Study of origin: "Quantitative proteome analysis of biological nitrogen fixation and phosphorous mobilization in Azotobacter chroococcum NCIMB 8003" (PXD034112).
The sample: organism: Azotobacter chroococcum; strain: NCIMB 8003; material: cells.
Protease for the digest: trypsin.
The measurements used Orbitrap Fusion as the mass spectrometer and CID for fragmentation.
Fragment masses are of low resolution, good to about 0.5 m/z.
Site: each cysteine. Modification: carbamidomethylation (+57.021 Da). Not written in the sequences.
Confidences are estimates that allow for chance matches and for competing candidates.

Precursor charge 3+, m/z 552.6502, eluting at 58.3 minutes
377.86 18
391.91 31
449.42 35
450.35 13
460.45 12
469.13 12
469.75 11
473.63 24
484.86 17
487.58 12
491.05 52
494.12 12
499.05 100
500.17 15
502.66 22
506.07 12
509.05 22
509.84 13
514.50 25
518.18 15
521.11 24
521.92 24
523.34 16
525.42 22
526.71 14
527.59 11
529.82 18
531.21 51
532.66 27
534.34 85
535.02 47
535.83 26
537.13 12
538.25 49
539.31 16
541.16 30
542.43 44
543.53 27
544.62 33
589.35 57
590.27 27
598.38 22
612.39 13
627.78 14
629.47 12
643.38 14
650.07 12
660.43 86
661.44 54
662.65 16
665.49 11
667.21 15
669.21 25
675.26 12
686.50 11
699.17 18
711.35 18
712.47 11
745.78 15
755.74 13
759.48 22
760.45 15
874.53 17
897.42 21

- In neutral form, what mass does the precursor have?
  1654.929 Da, i.e. (m/z − 1.00728) × 3.

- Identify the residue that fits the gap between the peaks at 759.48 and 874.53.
  Subtraction gives 115.05, which matches the residue mass of aspartate (D) (115.03).

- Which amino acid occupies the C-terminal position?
  Lysine [K].

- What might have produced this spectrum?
  #1 IRDGGVLADVAPTMLK [0.99]

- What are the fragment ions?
  - 391.91: b8(2+)
- 449.42: b9(2+)
- 499.05: b10(2+)
- 529.82: y10(2+)
- 534.34: b11(2+)
- 589.35: y5
- 590.27: y5 M+1
- 598.38: b6
- 660.43: y6
- 699.17: b14(2+)
- 711.35: b7
- 755.74: b15(2+)
- 759.48: y7
- 874.53: y8
- 897.42: b9

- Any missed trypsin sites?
  Missed cleavages: 1; C-terminal to R2.